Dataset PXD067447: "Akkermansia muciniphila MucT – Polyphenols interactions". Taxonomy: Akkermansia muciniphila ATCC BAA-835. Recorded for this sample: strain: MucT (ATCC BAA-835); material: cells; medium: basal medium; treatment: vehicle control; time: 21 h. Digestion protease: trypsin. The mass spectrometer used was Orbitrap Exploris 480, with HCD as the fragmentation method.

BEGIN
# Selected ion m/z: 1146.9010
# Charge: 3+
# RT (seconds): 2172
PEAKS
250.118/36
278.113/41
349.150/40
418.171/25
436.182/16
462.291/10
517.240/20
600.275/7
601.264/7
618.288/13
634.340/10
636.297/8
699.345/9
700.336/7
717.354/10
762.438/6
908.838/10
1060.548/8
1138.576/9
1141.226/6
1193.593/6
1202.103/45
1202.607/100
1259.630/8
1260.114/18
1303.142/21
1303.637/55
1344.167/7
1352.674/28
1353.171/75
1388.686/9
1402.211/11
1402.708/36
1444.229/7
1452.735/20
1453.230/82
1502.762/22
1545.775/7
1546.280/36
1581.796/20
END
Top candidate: NYASVTVVSDPADYARILDEMQTHKGDTTLK, probability 0.90
Modified residues: none
Monoisotopic mass: 3437.6773 Da
Intensity explained: 75%
Cleavages seen: 14 of 30
Source protein: Bifunctional purine biosynthesis protein PurH (purH, B2URE6)
Protein's organism: Akkermansia muciniphila
Measured neutral mass: 3437.681 Da
Residues whose order the peaks leave open: N1-Y2, S9-D10, P11-D13, Y14-D19, M21-H24, G26-D27, T28-K31
Fragment matches:
a2: 250.118
b2: 278.113
b3: 349.150
b4-H2O: 418.171
b4: 436.182
y4: 462.291
b5-H2O: 517.240
b6-H2O: 618.288
y6: 634.340
b6: 636.297
b7-H2O: 717.354
y7: 762.438
y18++: 1060.548
precursor-NH3+++: 1141.226
y21-NH3++: 1193.593
y21++: 1202.103
y21++ 13C: 1202.607
y11: 1259.630
y23++: 1303.142
y23++ 13C: 1303.637
y24-NH3++: 1344.167
y24++: 1352.674
y24++ 13C: 1353.171
y12: 1388.686
y25++: 1402.211
y25++ 13C: 1402.708
y26-NH3++: 1444.229
y26++: 1452.735
y28++: 1545.775